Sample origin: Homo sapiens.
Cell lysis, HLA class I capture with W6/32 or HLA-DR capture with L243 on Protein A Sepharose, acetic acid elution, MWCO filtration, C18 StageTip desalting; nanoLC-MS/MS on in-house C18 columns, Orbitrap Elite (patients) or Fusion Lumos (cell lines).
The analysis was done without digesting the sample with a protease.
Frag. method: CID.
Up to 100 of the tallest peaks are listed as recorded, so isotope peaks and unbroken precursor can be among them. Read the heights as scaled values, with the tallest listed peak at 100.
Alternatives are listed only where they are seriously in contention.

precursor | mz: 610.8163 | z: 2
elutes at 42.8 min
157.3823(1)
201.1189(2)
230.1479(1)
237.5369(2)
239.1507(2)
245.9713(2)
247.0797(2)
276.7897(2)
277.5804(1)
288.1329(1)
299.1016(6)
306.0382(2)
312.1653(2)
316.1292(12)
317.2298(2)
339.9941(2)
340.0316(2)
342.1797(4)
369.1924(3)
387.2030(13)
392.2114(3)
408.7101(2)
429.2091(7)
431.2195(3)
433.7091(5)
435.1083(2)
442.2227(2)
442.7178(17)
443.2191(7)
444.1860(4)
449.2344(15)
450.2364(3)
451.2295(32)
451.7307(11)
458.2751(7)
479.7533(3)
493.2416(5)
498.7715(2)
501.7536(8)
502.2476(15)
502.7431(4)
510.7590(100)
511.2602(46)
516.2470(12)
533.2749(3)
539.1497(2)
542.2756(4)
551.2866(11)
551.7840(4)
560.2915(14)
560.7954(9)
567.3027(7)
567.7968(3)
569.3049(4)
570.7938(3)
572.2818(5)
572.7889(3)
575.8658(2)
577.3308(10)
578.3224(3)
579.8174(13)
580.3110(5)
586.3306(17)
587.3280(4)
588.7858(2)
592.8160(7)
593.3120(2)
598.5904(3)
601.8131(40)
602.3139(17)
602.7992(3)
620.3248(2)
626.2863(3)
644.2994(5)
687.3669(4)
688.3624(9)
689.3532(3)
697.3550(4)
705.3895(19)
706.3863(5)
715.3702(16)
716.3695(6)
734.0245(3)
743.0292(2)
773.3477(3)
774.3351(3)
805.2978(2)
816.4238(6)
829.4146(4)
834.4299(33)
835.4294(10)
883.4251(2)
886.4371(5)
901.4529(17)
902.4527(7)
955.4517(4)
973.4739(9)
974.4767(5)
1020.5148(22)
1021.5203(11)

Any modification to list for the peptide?
Modifications to report: none.

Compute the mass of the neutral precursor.
1219.618 Da. Working: subtract the proton mass 1.00728 from the m/z, then multiply by 2.

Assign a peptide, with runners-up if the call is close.
SLWEQKGGSKT
ID confidence: 99%

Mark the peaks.
510.76 [y(9)++], 511.26 [y(9)++ isotope], 601.81 [p-H2O++], 834.43 [y(8)+], 1020.51 [y(9)+], 705.39 [y(7)+], 602.31 [p-H2O++ isotope], 502.25 [y(9)-NH3++], 449.23 [y(5)+], 387.20 [b(3)+], 516.25 [b(4)+], 316.13 [int WE], 1021.52 [y(9)+ isotope], 551.29 [b(10)++], 835.43 [y(8)+ isotope], 577.33 [y(6)+], 973.47 [b(9)+], 688.36 [y(7)-NH3+], 501.75 [y(9)-H2O++], 567.30 [y(10)++], 816.42 [y(8)-H2O+], 644.30 [b(5)+], 974.48 [b(9)+ isotope], 706.39 [y(7)+ isotope], 886.44 [b(8)+], 572.28 [int WEQK], 551.78 [b(10)++ isotope], 542.28 [b(10)-H2O++], 829.41 [b(7)+], 444.19 [int WEQ], 955.45 [b(9)-H2O+], 392.21 [y(4)+], 431.22 [y(5)-H2O+], 450.24 [y(5)+ isotope], 626.29 [b(5)-H2O+], 369.19 [b(3)-H2O+], 408.71 [y(8)-H2O++], 288.13 [int WE-CO], 230.15 [y(2)-H2O+]

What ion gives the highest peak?
The ion at m/z 510.7590 is y(9)++, corresponding to the last 9 residues (WEQKGGSKT), charge 2+.

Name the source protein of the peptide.
Lymphocyte-specific protein 1 (LSP1, P33241), residues 295 to 305.

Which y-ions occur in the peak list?
y4, y5, y6, y7, y8, y9 and y10.

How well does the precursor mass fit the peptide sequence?
Compared with the calculated m/z (610.8171), the error amounts to -1.4 ppm.